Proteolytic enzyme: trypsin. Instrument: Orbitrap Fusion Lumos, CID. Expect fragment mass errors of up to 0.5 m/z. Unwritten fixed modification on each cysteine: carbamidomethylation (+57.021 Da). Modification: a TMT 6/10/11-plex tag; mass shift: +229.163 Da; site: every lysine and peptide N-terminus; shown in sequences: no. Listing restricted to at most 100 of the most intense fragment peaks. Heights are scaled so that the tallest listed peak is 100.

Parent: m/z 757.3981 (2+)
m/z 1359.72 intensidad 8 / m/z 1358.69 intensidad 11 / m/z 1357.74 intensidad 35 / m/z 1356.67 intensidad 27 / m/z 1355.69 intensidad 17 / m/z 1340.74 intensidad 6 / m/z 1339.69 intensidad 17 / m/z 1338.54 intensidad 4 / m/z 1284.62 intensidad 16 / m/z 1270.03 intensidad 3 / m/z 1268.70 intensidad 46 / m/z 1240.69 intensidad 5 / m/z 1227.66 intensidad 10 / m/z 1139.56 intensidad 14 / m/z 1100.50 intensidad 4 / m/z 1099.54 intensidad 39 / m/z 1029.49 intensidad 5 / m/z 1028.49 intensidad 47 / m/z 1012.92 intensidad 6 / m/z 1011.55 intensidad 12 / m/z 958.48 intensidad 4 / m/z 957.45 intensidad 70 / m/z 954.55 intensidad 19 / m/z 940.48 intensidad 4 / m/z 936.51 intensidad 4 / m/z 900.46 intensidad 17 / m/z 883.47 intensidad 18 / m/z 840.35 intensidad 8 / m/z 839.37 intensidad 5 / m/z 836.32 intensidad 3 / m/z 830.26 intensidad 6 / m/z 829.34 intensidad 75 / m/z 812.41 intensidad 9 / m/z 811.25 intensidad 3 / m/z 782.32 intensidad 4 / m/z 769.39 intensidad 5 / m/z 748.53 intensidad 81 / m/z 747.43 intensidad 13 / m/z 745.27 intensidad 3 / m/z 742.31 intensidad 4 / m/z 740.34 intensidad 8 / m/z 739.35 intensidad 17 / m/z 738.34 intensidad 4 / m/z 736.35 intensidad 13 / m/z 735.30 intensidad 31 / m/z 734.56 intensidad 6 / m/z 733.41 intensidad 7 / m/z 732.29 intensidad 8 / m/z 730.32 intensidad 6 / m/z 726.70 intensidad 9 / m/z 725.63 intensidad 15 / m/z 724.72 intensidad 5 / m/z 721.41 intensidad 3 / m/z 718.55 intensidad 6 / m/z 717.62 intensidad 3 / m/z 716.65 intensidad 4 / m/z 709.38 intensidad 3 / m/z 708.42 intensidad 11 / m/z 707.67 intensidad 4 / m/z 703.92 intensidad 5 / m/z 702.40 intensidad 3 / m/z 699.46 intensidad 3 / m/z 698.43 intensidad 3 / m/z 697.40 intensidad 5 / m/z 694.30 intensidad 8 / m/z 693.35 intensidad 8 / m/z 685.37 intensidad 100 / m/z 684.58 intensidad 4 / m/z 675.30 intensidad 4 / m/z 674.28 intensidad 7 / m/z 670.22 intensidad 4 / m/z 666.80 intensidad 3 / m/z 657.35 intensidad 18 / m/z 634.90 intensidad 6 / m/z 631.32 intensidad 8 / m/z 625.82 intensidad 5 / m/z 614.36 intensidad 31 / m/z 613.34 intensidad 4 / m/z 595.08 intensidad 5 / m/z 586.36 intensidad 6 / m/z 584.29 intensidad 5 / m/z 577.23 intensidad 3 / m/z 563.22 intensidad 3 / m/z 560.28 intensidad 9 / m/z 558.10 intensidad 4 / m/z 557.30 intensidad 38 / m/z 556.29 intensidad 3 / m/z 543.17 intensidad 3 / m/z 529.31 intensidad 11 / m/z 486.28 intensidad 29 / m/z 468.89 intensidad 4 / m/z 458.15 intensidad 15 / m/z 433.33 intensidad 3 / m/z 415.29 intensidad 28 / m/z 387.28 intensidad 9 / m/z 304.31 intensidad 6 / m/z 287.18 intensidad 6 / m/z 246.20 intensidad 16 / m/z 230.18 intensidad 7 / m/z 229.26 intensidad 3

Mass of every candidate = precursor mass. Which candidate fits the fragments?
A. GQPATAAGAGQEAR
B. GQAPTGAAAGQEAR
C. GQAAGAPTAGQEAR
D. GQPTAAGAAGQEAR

C, which is GQAAGAPTAGQEAR. b and y ions matched: 16 for A, 21 for B, 23 for C and 19 for D.

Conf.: very strong, 99%
Explained peaks: 685.37 = b6 | 748.53 = precursor-H2O++ | 829.34 = y8 | 957.45 = y10 | 1028.49 = y11 | 1268.70 = b12 | 1099.54 = y12 | 557.30 = b4 | 614.36 = b5 | 486.28 = b3 | 415.29 = b2 | 954.55 = b9 | 657.35 = a6 | 883.47 = b8 | 900.46 = y9 | 1339.69 = b13 | 246.20 = y2 | 458.15 = a3 | 1139.56 = b11 | 1011.55 = b10 | 529.31 = a4 | 1227.66 = y13 | 560.28 = y5 | 387.28 = a2 | 812.41 = y8-NH3 | 732.29 = y7 | 631.32 = y6 | 287.18 = b1 | 1340.74 = b13 13C | 830.26 = y8 13C | 586.36 = a5 | 1240.69 = a12 | 1029.49 = y11 13C | 958.48 = y10 13C | 1100.50 = y12 13C | 936.51 = b9-H2O | 940.48 = y10-NH3 | 613.34 = y6-H2O